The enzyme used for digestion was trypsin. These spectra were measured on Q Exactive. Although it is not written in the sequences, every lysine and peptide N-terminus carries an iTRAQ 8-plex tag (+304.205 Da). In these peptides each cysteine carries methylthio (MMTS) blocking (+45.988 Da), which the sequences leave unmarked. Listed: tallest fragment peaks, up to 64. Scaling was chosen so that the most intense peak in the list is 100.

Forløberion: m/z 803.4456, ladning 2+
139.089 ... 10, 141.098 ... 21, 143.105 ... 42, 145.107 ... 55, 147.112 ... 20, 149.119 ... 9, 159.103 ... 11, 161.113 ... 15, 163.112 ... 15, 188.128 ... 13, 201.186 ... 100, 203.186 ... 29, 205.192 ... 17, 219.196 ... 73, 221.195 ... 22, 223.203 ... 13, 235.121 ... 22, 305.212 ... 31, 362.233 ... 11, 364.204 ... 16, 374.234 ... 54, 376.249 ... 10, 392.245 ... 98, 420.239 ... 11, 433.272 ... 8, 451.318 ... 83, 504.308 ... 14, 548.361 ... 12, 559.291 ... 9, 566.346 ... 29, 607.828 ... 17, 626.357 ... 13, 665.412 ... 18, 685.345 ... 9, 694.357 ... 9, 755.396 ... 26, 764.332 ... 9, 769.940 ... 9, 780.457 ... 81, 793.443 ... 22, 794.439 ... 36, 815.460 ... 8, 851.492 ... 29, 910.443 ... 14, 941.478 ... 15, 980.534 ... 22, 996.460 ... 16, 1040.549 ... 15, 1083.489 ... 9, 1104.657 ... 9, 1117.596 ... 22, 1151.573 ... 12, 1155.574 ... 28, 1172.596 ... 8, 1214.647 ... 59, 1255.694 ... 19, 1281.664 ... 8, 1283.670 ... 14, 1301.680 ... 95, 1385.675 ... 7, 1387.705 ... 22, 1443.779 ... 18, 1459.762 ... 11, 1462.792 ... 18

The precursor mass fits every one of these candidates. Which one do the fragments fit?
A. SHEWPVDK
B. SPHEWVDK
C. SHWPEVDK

(B)

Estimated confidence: secure
Assignments: 451.318 is y1 | 566.346 is y2 | 665.412 is y3 | 851.492 is y4 | 980.534 is y5 | 1117.596 is y6 | 1214.647 is y7 | 607.828 is y7++ | 392.245 is b1 | 626.357 is b3 | 755.396 is b4 | 941.478 is b5 | 1040.549 is b6 | 1155.574 is b7 | 794.439 is precursor-H2O++ | 764.332 is int PHEWVD | 305.212 is whole tag